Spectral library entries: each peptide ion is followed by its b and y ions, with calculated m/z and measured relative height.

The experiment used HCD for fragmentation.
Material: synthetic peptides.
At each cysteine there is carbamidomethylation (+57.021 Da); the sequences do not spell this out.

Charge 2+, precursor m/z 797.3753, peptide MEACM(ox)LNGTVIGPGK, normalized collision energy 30
1333.660,6 "y13"|1262.623,5 "y12"|1102.593,18 "y11"|955.557,27 "y10"|842.473,41 "y9"|728.430,17 "y8"|639.194,6 "b5"|631.815,11 "y12++"|
570.361,12 "y6"|471.293,35 "y5"|358.208,100 "y4"|332.127,15 "b3"|301.187,31 "y3"|261.090,26 "b2"|204.134,4 "y2"|147.113,16 "y1"

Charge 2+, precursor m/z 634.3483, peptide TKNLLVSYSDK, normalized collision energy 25
1121.584,4 "b10"|1038.547,100 "y9"|1006.557,1 "b9"|924.504,28 "y8"|919.525,2 "b8"|811.420,43 "y7"|756.461,3 "b7"|698.336,49 "y6"|
669.429,20 "b6"|599.267,51 "y5"|583.824,27 "y10++"|570.361,21 "b5"|519.777,1 "y9++"|512.235,11 "y4"|462.755,1 "y8++"|457.277,22 "b4"|
349.172,14 "y3"|344.193,30 "b3"|262.140,7 "y2"|230.150,100 "b2"|147.113,10 "y1"

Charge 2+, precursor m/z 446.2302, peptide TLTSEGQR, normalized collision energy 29
677.321,100 "y6"|576.274,26 "y5"|489.242,8 "y4"|360.199,10 "y3"|316.187,2 "b3"|215.139,21 "b2"|175.119,11 "y1"

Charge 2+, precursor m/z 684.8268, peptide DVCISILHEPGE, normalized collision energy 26
1221.593,2 "b11"|1154.551,23 "y10"|1067.519,14 "b9"|994.520,34 "y9"|938.476,5 "b8"|881.436,98 "y8"|801.417,2 "b7"|794.404,18 "y7"|
688.333,2 "b6"|681.320,32 "y6"|627.313,2 "y11++"|611.300,1 "b11++"|577.779,57 "y10++"|575.249,10 "b5"|568.236,28 "y5"|534.263,2 "b9++"|
497.764,1 "y9++"|488.217,15 "b4"|431.177,7 "y4"|375.133,100 "b3"|302.135,38 "y3"|215.103,24 "b2"|205.082,5 "y2"|148.060,8 "y1"

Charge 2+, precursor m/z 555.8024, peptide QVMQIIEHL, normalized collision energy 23
982.539,8 "y8"|883.471,100 "y7"|752.430,58 "y6"|624.372,74 "y5"|511.287,77 "y4"|442.239,42 "y7++"|398.203,33 "y3"|376.719,24 "y6++"|
359.175,15 "b3"|269.161,26 "y2"|228.134,45 "b2"|132.102,19 "y1"

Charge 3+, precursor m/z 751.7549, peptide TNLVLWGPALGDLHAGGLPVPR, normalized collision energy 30
1526.844,2 "y16"|1469.822,4 "y15"|1301.732,5 "y13"|1188.648,19 "y12"|1131.627,5 "y11"|1016.600,11 "y10"|963.041,12 "y19++"|913.507,38 "y18++"|
903.516,15 "y9"|856.965,77 "y17++"|784.435,4 "b7"|766.457,17 "y8"|763.926,100 "y16++"|735.415,58 "y15++"|727.414,7 "b6"|695.420,15 "y7"|
686.888,2 "y14++"|651.370,8 "y13++"|594.828,7 "y12++"|581.377,2 "y5"|566.317,2 "y11++"|541.334,11 "b5"|508.804,3 "y10++"|468.293,17 "y4"|
452.262,2 "y9++"|428.250,27 "b4"|329.182,67 "b3"|272.172,13 "y2"|216.098,55 "b2"|175.119,5 "y1"

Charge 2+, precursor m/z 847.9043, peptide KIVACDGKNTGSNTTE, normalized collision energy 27
1453.622,24 "y14"|1354.554,45 "y13"|1345.653,12 "b13"|1283.517,29 "y12"|1231.610,15 "b12"|1144.578,14 "b11"|1123.486,28 "y11"|1087.556,28 "b10"|
1008.459,58 "y10"|986.509,18 "b9"|951.438,11 "y9"|872.466,37 "b8"|823.343,17 "y8"|783.857,12 "y15++"|774.378,100 "b15++"|744.371,12 "b7"|
727.315,13 "y14++"|723.854,91 "b14++"|709.300,29 "y7"|687.349,69 "b6"|673.330,57 "b13++"|642.262,6 "y12++"|616.309,11 "b12++"|608.252,13 "y6"|
572.323,31 "b5"|551.231,6 "y5"|464.199,13 "y4"|412.292,42 "b4"|350.156,17 "y3"|341.255,79 "b3"|249.108,34 "y2"|242.186,38 "b2"|
148.060,7 "y1"

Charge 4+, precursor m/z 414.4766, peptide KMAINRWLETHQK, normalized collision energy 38
941.484,17 "y7"|755.405,22 "y6"|714.408,7 "b6"|698.378,42 "y11++"|690.864,5 "b11++"|662.860,30 "y10++"|642.321,32 "y5"|606.318,37 "y9++"|
571.811,5 "b9++"|558.307,11 "b5"|549.296,8 "y8++"|513.278,61 "y4"|444.264,5 "b4"|442.242,12 "y10+++"|412.230,91 "y3"|357.708,16 "b6++"|
331.180,32 "b3"|275.171,100 "y2"|260.143,8 "b2"|206.619,43 "y3++"|147.113,51 "y1"

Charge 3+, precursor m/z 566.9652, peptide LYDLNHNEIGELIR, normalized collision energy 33
1411.685,1 "b12"|1307.707,1 "y11"|1298.601,1 "b11"|1194.623,4 "y10"|1169.559,1 "b10"|1112.537,1 "b9"|1080.580,10 "y9"|999.453,12 "b8"|
943.521,35 "y8"|870.410,2 "b7"|829.478,19 "y7"|793.402,57 "y13++"|756.367,2 "b6"|711.870,100 "y12++"|700.435,29 "y6"|654.357,19 "y11++"|
649.804,1 "b11++"|597.815,27 "y10++"|587.351,92 "y5"|540.793,41 "y9++"|530.330,8 "y4"|500.230,3 "b8++"|435.709,1 "b7++"|401.287,20 "y3"|
392.182,13 "b3"|350.721,1 "y6++"|288.203,8 "y2"|277.155,19 "b2"|201.147,1 "y3++"|175.119,30 "y1"

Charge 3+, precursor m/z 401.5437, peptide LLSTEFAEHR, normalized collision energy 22
788.369,7 "y6"|659.326,9 "y5"|545.270,31 "y9++"|512.258,7 "y4"|488.728,100 "y8++"|445.212,7 "y7++"|441.220,4 "y3"|394.688,6 "y6++"|
330.167,2 "y5++"|312.178,4 "y2"|227.175,14 "b2"|175.119,4 "y1"

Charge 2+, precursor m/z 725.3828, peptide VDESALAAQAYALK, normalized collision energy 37
1350.690,4 "y13"|1235.663,5 "y12"|1106.620,17 "y11"|1019.588,20 "y10"|948.551,51 "y9"|835.467,90 "y8"|764.430,68 "y7"|693.393,26 "y6"|
686.336,1 "b7"|618.335,14 "y12++"|615.298,2 "b6"|565.334,49 "y5"|502.214,7 "b5"|494.297,57 "y4"|431.177,5 "b4"|344.145,24 "b3"|
331.234,54 "y3"|260.197,35 "y2"|215.103,100 "b2"|147.113,32 "y1"

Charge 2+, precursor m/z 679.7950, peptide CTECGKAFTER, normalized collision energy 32
1198.552,6 "y10"|1097.504,79 "y9"|968.462,100 "y8"|808.431,88 "y7"|807.312,10 "b7"|751.410,15 "y6"|623.315,87 "y5"|599.780,38 "y10++"|
552.278,41 "y4"|551.159,6 "b4"|549.256,46 "y9++"|484.735,38 "y8++"|405.209,27 "y3"|391.128,36 "b3"|304.162,9 "y2"|262.086,46 "b2"|
175.119,48 "y1"

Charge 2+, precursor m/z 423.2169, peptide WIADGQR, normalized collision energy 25
659.347,20 "y6"|546.263,100 "y5"|486.235,1 "b4"|475.226,11 "y4"|371.208,1 "b3"|360.199,16 "y3"|330.177,1 "y6++"|303.178,1 "y2"|
300.171,11 "b2"|273.635,1 "y5++"|175.119,2 "y1"

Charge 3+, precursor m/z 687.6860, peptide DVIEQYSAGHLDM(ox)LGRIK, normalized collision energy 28
1313.699,2 "y12"|1226.667,1 "y11"|1155.630,3 "y10"|1098.609,1 "y9"|961.550,3 "y8"|923.978,58 "y16++"|867.436,100 "y15++"|848.466,5 "y7"|
802.914,51 "y14++"|748.351,2 "b6"|738.885,60 "y13++"|733.439,6 "y6"|657.353,34 "y12++"|613.837,8 "y11++"|586.404,1 "y5"|585.288,3 "b5"|
578.319,8 "y10++"|549.808,3 "y9++"|481.279,1 "y8++"|473.319,3 "y4"|457.229,8 "b4"|367.223,1 "y6++"|328.187,20 "b3"|260.197,2 "y2"|
215.103,56 "b2"|147.113,3 "y1"